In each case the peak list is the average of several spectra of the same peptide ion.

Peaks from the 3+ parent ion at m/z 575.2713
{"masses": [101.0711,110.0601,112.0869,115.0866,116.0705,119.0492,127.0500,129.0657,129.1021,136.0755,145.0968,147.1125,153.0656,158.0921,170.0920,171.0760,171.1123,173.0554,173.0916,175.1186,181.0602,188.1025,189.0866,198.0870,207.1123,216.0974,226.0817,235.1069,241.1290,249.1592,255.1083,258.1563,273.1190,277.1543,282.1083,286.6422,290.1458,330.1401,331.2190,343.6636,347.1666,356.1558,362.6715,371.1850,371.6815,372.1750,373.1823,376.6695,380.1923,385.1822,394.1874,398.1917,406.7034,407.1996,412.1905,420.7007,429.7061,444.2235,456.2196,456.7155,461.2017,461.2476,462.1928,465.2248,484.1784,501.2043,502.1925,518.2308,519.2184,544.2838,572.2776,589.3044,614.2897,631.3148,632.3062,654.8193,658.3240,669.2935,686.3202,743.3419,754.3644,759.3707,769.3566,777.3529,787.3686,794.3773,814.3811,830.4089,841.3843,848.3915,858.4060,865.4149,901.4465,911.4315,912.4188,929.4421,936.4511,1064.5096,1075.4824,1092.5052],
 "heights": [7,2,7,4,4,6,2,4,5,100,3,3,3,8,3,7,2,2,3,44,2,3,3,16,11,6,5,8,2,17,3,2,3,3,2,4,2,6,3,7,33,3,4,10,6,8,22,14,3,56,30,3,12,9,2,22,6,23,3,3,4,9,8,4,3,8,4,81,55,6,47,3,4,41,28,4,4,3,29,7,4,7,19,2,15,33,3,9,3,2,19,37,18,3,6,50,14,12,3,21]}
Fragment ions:
y1+	175.12
y2+	290.15
y3+	347.17
y4+	462.19
y5+	519.22
b2+	258.16
b3+	373.18
b4+	444.22
b5+	572.28
b5++	286.64
b6+	686.32
b6++	343.66
b7+	787.37
b7++	394.19
b8+	858.41
b8++	429.71
b9+	929.44
b9++	465.22
b10+	1092.51
y1-NH3+	158.09
y2-NH3+	273.12
y3-NH3+	330.14
y5-H2O+	501.20
y5-NH3+	502.19
y6-H2O+	614.29
y7-H2O+	777.35
y8-H2O+	848.39
b2-NH3+	241.13
b3-NH3+	356.16
b6-NH3+	669.29
b7-H2O+	769.36
b7-H2O++	385.18
b8-NH3+	841.38
b8-H2O++	420.70
b9-H2O+	911.43
b9-NH3+	912.42
b9-H2O++	456.22
b9-NH3++	456.72
b10-NH3+	1075.48
a5+	544.28
a6+	658.32
a7+	759.37
a8+	830.41
a9+	901.45
a10+	1064.51
int. TA-CO	145.10
int. IG	171.11
int. GN(deam)	173.06
int. TA	173.09
int. NT-CO	188.10
int. NT-H2O	198.09
int. AY-CO	207.11
int. NT	216.10
int. AY	235.11
int. YI-CO	249.16
int. YI	277.15
imm(Q)	101.07
imm(R-NH3)	112.09
imm(Y)	136.08
Rank 1: RTDAQNTAAYIGN(deam)GDR
Match probability: 99%
PTMs: deamidation on N13
Monoisotopic mass: 1722.7921 Da
Share of listed intensity explained: 67%
From protein: Outer membrane porin C (ompC, P06996)
Protein positions: 223-238

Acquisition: Sample: Escherichia coli. Fragmentation used: HCD.